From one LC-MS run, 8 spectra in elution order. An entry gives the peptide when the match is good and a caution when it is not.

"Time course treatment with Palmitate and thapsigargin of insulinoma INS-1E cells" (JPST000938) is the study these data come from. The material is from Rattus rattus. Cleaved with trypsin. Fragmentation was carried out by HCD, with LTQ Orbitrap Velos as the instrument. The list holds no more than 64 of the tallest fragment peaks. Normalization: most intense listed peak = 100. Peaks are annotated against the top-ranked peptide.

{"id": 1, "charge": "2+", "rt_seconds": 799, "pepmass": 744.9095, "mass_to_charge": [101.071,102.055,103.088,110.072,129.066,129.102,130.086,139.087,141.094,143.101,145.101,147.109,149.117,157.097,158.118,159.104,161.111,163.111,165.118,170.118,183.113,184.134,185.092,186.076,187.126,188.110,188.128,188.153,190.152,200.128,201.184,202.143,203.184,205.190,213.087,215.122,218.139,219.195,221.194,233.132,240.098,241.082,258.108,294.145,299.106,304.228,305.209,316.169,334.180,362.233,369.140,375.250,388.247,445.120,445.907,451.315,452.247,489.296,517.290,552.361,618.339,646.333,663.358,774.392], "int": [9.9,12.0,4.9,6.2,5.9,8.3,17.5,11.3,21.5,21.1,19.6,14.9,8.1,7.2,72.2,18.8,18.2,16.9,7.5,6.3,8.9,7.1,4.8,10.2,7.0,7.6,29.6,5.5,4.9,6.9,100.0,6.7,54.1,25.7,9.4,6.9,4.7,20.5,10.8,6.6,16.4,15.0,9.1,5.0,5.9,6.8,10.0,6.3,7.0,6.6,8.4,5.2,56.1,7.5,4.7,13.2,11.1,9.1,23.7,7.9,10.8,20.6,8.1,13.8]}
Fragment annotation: 451.315: y1 +K[+304.2054] | 552.361: y2 +T | 452.247: b1 +[+304.2054]-M[+15.9949] | 517.290: b2-CH4SO | 646.333: b3-CH4SO | 774.392: b4-CH4SO | 101.071: imm. Q | 102.055: imm. E | 305.209: cleaved tag
Proposed peptide: [+304.2054]-M[+15.9949]EEQVTK[+304.2054] [80%] or none of these [20%]
Measured neutral mass: 1487.804 Da

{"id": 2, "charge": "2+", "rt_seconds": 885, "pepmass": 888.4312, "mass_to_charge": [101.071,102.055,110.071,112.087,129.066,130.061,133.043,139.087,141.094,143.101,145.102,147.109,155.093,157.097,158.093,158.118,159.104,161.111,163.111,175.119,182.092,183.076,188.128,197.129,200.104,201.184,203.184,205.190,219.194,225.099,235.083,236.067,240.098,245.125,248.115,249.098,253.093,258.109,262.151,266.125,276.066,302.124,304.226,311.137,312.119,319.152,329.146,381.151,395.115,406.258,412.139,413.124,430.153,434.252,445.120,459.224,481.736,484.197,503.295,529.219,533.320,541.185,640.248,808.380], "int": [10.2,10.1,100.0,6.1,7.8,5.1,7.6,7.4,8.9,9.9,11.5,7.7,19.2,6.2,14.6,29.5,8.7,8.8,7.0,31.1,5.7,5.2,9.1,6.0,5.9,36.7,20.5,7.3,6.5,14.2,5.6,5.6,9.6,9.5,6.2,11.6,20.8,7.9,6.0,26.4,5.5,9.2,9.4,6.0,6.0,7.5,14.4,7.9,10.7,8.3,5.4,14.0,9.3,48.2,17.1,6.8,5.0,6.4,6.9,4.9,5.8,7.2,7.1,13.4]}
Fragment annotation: 175.119: y1 +R | 262.151: y2 +S | 503.295: y4 +QL | 434.252: b1 +[+304.2054]-E | 533.320: b2 +V | 808.380: b4 +C[+57.0215]D | 158.093: y1-NH3 | 245.125: y2-NH3 | 406.258: a1 | 311.137: internal QAE-H2O | 329.146: internal QAE | 381.151: internal DHQ | 413.124: internal C[+57.0215]DH | 541.185: internal C[+57.0215]DHQ | 101.071: imm. Q | 102.055: imm. E | 110.071: imm. H | 112.087: imm. R-NH3 | 133.043: imm. C(cam)
Proposed peptide: [+304.2054]-EVC[+57.0215]DHQAEQLSR [99%]
Modifications: an iTRAQ 8-plex tag on the N-terminus and carbamidomethylation on C3 | Calculated monoisotopic mass: 1774.8575 Da | Precursor error: -5.4 ppm | Share of listed intensity explained: 42% | Protein: Sperm antigen with calponin homology and coiled-coil domains 1 (Specc1, A0A0G2K5D7) | Location: 631-642 | Measured neutral mass: 1774.848 Da

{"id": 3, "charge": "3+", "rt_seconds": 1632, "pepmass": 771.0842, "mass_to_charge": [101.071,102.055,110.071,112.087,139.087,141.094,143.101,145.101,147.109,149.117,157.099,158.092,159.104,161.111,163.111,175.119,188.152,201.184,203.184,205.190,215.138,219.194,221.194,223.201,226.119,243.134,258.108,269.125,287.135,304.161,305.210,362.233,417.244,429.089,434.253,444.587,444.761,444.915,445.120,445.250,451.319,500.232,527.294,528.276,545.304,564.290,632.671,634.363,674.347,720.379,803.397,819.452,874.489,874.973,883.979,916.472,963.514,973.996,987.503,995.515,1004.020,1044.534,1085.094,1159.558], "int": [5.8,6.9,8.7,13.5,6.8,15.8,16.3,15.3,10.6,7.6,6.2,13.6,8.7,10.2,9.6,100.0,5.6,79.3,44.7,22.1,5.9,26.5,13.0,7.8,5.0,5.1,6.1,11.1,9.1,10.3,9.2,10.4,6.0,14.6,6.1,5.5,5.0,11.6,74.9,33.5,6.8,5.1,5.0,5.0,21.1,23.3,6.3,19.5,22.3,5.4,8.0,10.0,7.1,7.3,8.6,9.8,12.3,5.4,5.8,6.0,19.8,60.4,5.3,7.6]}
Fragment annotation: 175.119: y1 +R | 304.161: y2 +E | 417.244: y3 +I | 545.304: y4 +Q | 674.347: y5 +E | 803.397: y6 +E | 916.472: y7 +L | 987.503: y8 +A | 1044.534: y9 +G | 1159.558: y10 +D | 874.489: y12^2 +RK[+304.2054] | 362.233: b1 +[+304.2054]-G | 564.290: b3 +SD | 634.363: b6^2 +RK[+304.2054]D | 819.452: b10^2 | 883.979: b11^2 +E | 158.092: y1-NH3 | 287.135: y2-NH3 | 527.294: y4-H2O | 528.276: y4-NH3 | 874.973: b11-H2O^2 | 500.232: internal LEEQ | 101.071: imm. Q | 102.055: imm. E | 112.087: imm. R-NH3 | 305.210: cleaved tag
Proposed peptide: [+304.2054]-GSDRK[+304.2054]DGALEEQIER [99%]
Modifications: an iTRAQ 8-plex tag on the N-terminus and an iTRAQ 8-plex tag on K5 | Calculated monoisotopic mass: 2310.2389 Da | Precursor error: -3.5 ppm | Share of listed intensity explained: 42% | Protein: Nuclear cap-binding protein subunit 1 (Ncbp1, Q56A27) | Location: 680-694 | Measured neutral mass: 2310.231 Da

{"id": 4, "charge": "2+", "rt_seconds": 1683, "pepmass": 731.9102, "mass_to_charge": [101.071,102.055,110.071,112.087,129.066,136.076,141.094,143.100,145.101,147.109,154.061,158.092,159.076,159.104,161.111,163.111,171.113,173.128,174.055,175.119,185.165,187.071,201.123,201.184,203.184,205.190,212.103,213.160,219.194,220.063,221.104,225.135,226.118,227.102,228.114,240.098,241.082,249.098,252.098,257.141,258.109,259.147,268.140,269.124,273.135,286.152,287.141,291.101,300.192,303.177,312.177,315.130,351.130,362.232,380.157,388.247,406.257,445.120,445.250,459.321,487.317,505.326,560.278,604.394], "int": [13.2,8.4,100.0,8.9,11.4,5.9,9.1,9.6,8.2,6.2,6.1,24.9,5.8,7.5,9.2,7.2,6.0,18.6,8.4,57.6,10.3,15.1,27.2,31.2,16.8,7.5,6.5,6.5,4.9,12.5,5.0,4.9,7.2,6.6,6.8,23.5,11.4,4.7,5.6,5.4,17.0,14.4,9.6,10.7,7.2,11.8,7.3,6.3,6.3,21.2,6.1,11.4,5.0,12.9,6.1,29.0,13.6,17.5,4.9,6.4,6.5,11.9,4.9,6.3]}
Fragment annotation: 175.119: y1 +R | 303.177: y2 +Q | 560.278: y4 +QE | 406.257: b1 +[+304.2054]-T | 505.326: b2 +V | 604.394: b3 +V | 158.092: y1-NH3 | 286.152: y2-NH3 | 487.317: b2-H2O | 101.071: imm. Q | 102.055: imm. E | 112.087: imm. R-NH3
Proposed peptide: [+304.2054]-TVVIGEQEQR [99%]
Modifications: an iTRAQ 8-plex tag on the N-terminus | Calculated monoisotopic mass: 1461.8094 Da | Precursor error: -2.4 ppm | Share of listed intensity explained: 23% | Measured neutral mass: 1461.806 Da

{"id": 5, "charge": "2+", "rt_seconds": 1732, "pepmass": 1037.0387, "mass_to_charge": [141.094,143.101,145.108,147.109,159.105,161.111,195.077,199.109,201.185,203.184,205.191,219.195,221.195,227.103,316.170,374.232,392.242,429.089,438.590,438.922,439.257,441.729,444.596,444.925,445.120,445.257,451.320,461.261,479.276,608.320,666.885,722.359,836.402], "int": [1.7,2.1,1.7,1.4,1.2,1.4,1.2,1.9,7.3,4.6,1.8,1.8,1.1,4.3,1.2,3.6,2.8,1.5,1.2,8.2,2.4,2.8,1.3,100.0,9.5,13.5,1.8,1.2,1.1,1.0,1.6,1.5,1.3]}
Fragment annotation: 451.320: y1 +K[+304.2054] | 392.242: b1 +[+304.2054]-S | 479.276: b2 +S | 608.320: b3 +E | 722.359: b4 +N | 836.402: b5 +N | 461.261: b2-H2O
Proposed peptide: [+304.2054]-SSENNSLNPEVM[+15.9949]K[+304.2054] [90%]
Modifications: an iTRAQ 8-plex tag on the N-terminus, oxidation on M12 and an iTRAQ 8-plex tag on K13 | Calculated monoisotopic mass: 2072.0669 Da | Precursor error: -2.0 ppm | Share of listed intensity explained: 6% | Protein: Chromodomain Y-like protein (Cdyl, Q6AYK9) | Location: 352-364 | Measured neutral mass: 2072.063 Da

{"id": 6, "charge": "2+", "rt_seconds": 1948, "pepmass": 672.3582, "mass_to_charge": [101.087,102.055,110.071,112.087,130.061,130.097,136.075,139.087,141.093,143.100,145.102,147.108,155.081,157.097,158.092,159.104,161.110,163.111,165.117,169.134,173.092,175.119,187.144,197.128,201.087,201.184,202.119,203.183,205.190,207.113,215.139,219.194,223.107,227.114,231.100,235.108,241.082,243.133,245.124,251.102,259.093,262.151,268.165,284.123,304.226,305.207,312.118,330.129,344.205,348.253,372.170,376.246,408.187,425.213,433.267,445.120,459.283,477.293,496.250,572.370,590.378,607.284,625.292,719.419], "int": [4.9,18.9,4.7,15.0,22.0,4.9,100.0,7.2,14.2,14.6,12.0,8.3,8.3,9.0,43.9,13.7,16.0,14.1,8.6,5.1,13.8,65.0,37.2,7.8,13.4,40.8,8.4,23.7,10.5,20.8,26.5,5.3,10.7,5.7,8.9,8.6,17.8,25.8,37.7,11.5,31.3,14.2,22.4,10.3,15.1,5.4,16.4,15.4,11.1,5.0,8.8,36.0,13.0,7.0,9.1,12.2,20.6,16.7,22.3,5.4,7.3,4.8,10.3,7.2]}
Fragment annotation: 175.119: y1 +R | 262.151: y2 +S | 425.213: y3 +Y | 496.250: y4 +A | 625.292: y5 +E | 376.246: b1 +[+304.2054]-A | 477.293: b2 +T | 590.378: b3 +I | 719.419: b4 +E | 158.092: y1-NH3 | 245.124: y2-NH3 | 408.187: y3-NH3 | 607.284: y5-H2O | 459.283: b2-H2O | 572.370: b3-H2O | 348.253: a1 | 312.118: internal EEA-H2O | 330.129: internal EEA | 372.170: internal IEE | 102.055: imm. E | 112.087: imm. R-NH3 | 136.075: imm. Y | 305.207: cleaved tag
Proposed peptide: [+304.2054]-ATIEEAYSR [99%]
Modifications: an iTRAQ 8-plex tag on the N-terminus | Calculated monoisotopic mass: 1342.7035 Da | Precursor error: -1.3 ppm | Share of listed intensity explained: 46% | Measured neutral mass: 1342.702 Da

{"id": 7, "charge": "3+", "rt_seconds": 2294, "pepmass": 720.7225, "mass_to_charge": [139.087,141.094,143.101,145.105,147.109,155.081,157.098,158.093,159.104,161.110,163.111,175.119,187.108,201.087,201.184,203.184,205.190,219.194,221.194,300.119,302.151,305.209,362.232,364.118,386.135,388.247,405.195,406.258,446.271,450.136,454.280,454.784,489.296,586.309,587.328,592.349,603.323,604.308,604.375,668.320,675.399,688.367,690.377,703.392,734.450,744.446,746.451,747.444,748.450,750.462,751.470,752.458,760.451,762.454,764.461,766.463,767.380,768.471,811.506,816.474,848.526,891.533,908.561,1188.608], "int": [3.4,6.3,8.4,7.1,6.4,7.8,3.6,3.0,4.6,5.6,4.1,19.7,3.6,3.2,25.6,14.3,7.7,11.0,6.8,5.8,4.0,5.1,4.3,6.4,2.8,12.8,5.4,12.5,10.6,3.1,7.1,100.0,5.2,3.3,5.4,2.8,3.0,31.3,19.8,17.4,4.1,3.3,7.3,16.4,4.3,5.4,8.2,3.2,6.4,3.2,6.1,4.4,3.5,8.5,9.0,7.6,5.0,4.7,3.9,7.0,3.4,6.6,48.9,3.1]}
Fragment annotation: 175.119: y1 +R | 811.506: y4 +GFK[+304.2054] | 908.561: y5 +P | 454.784: y5^2 | 406.258: b1 +[+304.2054]-T | 668.320: b3 +M[+15.9949]D | 767.380: b4 +V | 158.093: y1-NH3 | 891.533: y5-NH3 | 446.271: y5-NH3^2 | 489.296: b2-CH4SO | 703.392: b4-CH4SO | 816.474: b5-CH4SO | 1188.608: b9-CH4SO | 302.151: internal PGF | 734.450: internal PGFK[+304.2054] | 305.209: cleaved tag
Proposed peptide: [+304.2054]-TM[+15.9949]DVIAEGDPGFK[+304.2054]R [90%]
Modifications: an iTRAQ 8-plex tag on the N-terminus, oxidation on M2 and an iTRAQ 8-plex tag on K13 | Calculated monoisotopic mass: 2159.1506 Da | Precursor error: -2.3 ppm | Share of listed intensity explained: 45% | Measured neutral mass: 2159.146 Da

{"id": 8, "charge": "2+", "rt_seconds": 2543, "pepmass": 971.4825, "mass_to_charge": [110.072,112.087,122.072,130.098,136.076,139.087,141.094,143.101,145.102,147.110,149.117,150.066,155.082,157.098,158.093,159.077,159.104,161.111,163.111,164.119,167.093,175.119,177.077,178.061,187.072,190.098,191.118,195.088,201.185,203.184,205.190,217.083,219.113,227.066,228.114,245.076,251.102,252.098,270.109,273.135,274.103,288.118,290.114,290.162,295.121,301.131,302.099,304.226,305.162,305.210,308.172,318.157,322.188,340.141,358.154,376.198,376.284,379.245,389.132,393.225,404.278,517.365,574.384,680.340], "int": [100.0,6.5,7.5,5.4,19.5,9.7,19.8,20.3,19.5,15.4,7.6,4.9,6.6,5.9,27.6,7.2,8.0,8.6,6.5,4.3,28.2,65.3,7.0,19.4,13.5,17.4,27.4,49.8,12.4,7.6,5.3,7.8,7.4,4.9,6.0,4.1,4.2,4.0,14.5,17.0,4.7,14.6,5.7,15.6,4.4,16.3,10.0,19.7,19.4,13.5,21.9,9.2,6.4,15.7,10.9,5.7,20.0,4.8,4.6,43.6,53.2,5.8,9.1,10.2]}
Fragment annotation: 175.119: y1 +R | 322.188: y2 +F | 393.225: y3 +A | 680.340: y6 +ATD | 404.278: b1 +[+304.2054]-V | 517.365: b2 +I | 574.384: b3 +G | 158.093: y1-NH3 | 305.162: y2-NH3 | 376.198: y3-NH3 | 376.284: a1 | 270.109: internal DAT-H2O | 274.103: internal SGE | 288.118: internal DAT | 302.099: internal GED | 308.172: internal IGH | 358.154: internal GHY | 389.132: internal SGED | 110.072: imm. H | 112.087: imm. R-NH3 | 136.076: imm. Y | 305.210: cleaved tag
Proposed peptide: [+304.2054]-VIGHYSGEDATDAFR [99%]
Modifications: an iTRAQ 8-plex tag on the N-terminus | Calculated monoisotopic mass: 1940.9535 Da | Precursor error: -1.6 ppm | Share of listed intensity explained: 50% | Protein: Acyl-CoA 6-desaturase (Fads2, Q9Z122) | Location: 59-73 | Measured neutral mass: 1940.950 Da